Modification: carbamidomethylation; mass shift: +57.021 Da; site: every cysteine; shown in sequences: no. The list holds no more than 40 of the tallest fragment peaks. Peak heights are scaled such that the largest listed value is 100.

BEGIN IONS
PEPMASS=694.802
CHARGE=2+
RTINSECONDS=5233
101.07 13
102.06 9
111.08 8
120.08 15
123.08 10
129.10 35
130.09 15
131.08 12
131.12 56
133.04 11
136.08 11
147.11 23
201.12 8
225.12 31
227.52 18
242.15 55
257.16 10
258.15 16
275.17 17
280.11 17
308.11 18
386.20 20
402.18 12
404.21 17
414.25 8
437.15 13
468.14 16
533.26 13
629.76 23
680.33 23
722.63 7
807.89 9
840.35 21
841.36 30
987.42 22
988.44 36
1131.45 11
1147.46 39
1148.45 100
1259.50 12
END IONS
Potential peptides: {"IQCFCFEEQK": "confident"}
Elemental formula: C60H89N15O19S2
Monoisotopic mass: 1387.5901 Da
Matched intensity: 60%
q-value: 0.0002
Precursor neutral mass: 1387.589 Da
Peak identities: 242.15 b2, 1147.46 y8, 129.10 y1-H2O, 225.12 b2-NH3, 147.11 y1, 680.33 y5, 629.76 y9-NH3++, 987.42 y7, 840.35 y6, 386.20 y3-H2O, 308.11 internal CF, 404.21 y3, 280.11 internal CF-CO, 275.17 y2, 258.15 y2-NH3, 468.14 internal CFC, 120.08 Imm-F, 130.09 y1-NH3, 101.07 Imm-Q, 437.15 internal CFE, 533.26 y4, 402.18 b3, 133.04 Imm-C(cam), 257.16 y2-H2O, 102.06 Imm-E

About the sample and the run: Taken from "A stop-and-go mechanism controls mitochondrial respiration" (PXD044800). Biological source: Saccharomyces cerevisiae. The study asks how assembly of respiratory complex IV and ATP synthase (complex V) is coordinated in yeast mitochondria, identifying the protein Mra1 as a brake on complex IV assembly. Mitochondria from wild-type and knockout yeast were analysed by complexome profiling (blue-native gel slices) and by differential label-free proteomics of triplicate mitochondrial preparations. Conditions of this sample: material: mitochondria. Proteins were cut into peptides with trypsin. Instrument | Orbitrap Exploris 480.